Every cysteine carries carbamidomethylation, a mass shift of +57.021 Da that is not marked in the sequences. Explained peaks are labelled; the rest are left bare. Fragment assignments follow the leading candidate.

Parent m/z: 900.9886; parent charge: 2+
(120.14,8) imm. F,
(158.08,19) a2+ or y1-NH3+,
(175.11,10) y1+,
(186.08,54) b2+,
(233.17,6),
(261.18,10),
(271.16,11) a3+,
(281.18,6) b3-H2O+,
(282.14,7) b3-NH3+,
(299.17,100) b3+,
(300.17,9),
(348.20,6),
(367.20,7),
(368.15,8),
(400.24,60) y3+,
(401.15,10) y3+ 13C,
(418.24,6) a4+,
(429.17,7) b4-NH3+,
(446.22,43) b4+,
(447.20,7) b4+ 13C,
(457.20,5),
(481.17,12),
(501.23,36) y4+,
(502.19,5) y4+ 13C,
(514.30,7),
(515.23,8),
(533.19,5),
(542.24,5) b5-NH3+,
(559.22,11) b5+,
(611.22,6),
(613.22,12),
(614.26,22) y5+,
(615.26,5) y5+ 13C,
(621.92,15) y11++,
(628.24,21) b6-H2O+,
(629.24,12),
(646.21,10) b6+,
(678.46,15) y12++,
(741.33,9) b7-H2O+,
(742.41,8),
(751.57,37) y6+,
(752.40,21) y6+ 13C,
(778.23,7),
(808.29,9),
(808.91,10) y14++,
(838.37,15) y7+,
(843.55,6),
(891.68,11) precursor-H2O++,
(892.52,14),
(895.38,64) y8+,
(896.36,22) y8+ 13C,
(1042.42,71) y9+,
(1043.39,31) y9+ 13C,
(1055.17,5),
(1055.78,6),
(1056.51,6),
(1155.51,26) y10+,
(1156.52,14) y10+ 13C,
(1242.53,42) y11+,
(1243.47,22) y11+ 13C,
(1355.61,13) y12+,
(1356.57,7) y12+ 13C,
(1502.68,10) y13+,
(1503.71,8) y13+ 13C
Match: NAIFLSLFGSHLTPQR (high, 99%)
Explained intensity: 84%; Bond coverage: 13 of 15; From protein: Integrator complex subunit 15 (IntS15, Q9VPF9); Position in protein: 102-117; Species: Drosophila melanogaster; Neutral mass: 1799.963 Da; Order not fixed by the main ion series: N1-A2, P14-Q15

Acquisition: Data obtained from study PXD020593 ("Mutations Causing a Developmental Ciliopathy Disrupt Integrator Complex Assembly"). Species in the dataset: Drosophila melanogaster and Homo sapiens. Conditions of this sample: strain: S2. Proteolysis: trypsin. Spectrometer: Orbitrap Fusion. Fragment tolerance: 0.5 m/z.